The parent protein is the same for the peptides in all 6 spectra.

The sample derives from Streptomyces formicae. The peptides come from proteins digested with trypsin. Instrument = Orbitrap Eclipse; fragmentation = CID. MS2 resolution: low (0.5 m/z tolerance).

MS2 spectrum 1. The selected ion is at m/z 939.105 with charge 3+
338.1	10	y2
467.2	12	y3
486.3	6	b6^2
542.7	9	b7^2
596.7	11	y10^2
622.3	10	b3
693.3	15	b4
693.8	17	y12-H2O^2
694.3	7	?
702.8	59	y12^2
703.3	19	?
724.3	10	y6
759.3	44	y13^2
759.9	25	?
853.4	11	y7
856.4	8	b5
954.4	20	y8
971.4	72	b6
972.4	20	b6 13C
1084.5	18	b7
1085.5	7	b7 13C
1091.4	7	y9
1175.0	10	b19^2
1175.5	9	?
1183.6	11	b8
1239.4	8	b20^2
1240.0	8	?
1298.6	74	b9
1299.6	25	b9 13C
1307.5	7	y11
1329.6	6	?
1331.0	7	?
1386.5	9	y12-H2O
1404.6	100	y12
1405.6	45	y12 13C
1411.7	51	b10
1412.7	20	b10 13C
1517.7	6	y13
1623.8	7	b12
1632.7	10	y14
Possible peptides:
* [TMTpro]-MGEAYDIVDIPDTHTEAADEYR [99%]

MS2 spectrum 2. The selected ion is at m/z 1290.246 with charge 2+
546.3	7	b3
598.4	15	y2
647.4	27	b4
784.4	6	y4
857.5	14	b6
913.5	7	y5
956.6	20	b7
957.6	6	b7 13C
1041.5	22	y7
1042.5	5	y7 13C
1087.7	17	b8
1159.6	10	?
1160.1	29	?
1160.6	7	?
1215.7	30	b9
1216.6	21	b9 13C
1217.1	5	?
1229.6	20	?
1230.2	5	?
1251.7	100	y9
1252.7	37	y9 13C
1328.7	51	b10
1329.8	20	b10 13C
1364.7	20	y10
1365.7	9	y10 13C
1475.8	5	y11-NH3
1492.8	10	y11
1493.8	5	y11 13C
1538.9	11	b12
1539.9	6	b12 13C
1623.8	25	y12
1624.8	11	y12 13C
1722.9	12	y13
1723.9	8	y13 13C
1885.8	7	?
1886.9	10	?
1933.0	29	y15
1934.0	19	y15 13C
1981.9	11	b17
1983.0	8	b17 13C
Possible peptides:
* [TMTpro]-LGATPIVMQLPIGAEADFK[TMTpro] [99%]

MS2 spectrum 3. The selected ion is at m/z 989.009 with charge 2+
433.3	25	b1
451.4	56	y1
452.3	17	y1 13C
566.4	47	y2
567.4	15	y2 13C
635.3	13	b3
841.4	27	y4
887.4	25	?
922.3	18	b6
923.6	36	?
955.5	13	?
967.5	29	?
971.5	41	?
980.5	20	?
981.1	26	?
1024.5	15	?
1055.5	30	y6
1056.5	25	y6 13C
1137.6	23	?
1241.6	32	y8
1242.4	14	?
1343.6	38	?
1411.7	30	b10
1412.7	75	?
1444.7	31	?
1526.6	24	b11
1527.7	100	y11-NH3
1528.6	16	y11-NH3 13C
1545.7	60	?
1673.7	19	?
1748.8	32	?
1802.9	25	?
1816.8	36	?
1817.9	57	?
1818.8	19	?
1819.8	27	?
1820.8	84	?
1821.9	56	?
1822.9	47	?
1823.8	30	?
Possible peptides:
* [TMTpro]-QTTTGETLC[Carbamidomethyl]DDK[TMTpro] [99%]

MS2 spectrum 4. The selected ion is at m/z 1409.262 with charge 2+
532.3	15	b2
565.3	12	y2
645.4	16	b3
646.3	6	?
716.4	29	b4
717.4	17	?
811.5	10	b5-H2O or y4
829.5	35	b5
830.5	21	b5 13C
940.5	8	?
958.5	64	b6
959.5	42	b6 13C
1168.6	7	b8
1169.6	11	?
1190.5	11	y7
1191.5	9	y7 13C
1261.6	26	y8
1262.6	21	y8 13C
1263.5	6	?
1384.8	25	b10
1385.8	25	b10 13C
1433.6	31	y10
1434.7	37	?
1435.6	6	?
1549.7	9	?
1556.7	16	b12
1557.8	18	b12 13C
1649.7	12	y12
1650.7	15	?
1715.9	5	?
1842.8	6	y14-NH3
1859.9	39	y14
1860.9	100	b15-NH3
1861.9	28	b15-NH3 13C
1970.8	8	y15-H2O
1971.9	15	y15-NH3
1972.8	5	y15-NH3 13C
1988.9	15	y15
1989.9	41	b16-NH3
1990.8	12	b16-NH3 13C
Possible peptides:
* [TMTpro]-VQIAIEPITDGDASYEFVNK[TMTpro] [99%]

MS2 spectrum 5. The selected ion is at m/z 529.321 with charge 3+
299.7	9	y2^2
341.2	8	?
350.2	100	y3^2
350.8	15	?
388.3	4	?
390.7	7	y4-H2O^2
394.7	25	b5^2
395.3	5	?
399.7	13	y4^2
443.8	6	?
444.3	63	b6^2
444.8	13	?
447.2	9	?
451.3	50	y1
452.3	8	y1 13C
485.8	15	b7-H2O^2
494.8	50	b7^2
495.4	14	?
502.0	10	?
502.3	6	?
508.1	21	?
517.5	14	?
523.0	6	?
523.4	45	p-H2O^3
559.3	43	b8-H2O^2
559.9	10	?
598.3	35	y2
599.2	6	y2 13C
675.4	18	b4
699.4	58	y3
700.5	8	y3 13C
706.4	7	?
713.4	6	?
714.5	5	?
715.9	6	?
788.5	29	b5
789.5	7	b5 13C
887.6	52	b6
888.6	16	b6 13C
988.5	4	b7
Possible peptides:
* [TMTpro]-GVVDLVTM[Oxidation]K[TMTpro] [99%]

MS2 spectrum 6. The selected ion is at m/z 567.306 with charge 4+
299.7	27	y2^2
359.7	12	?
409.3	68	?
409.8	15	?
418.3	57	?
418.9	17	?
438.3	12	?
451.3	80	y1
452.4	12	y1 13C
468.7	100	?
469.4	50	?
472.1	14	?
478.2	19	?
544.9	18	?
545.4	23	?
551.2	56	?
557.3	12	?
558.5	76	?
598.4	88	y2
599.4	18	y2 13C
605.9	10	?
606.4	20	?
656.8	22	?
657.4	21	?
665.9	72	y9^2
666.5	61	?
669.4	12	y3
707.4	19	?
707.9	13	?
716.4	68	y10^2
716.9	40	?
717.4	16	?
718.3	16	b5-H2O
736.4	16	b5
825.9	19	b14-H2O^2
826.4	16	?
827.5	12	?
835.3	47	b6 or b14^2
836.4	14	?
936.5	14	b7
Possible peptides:
* [TMTpro]-GGDTTVTPVFC[Carbamidomethyl]GTAFK[TMTpro] [99%]

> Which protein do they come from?
Elongation factor G (fusA, A0A291QDD4).

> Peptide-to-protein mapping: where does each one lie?
LGATPIVMQLPIGAEADFK (160-178), GVVDLVTMK (179-187), MGEAYDIVDIPDTHTEAADEYR (197-218), GGDTTVTPVFCGTAFK (261-276), QTTTGETLCDDK (395-406), VQIAIEPITDGDASYEFVNK (523-542).

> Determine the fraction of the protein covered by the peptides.
They cover 98 of 708 residues (14%).